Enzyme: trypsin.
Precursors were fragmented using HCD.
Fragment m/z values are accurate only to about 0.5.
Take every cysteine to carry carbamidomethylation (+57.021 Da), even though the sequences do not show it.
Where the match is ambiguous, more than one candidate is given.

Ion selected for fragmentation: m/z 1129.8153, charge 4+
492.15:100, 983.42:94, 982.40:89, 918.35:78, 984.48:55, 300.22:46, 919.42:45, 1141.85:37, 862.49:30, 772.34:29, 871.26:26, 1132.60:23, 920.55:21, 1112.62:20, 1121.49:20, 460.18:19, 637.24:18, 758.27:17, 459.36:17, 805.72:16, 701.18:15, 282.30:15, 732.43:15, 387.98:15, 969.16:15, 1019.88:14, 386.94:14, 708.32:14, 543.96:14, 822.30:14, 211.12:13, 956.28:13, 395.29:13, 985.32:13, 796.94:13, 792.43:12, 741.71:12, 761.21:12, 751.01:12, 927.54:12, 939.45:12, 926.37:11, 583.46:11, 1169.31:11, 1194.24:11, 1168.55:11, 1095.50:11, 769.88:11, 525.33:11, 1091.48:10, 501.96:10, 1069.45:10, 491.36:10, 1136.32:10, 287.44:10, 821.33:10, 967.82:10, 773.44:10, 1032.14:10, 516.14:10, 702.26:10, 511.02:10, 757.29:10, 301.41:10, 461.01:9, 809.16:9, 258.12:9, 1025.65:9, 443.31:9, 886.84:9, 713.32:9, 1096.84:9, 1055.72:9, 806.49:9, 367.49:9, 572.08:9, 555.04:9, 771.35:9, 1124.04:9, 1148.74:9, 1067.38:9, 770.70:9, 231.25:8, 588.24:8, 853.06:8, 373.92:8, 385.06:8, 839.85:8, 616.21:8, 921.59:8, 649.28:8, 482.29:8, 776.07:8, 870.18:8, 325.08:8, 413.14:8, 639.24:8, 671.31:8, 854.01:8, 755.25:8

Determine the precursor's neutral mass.
In daltons, 4515.232, from (m/z − 1.00728) × 4.

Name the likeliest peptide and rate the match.
LADLMEEHKTELAQLETLDNGKPINETTNGDIPLAIEHM[+15.9949]R (prob. 99%)

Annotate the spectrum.
492.15 -> y8++, 982.40 -> y8, 300.22 -> b3, 772.34 -> y6, 459.36 -> y3, 701.18 -> y5, 939.45 -> b8, 1168.55 -> b10 or y21++, 1095.50 -> y9, 773.44 -> y6 isotope, 1067.38 -> b9, 588.24 -> y4, 649.28 -> b11++, 413.14 -> b4, 755.25 -> y6-NH3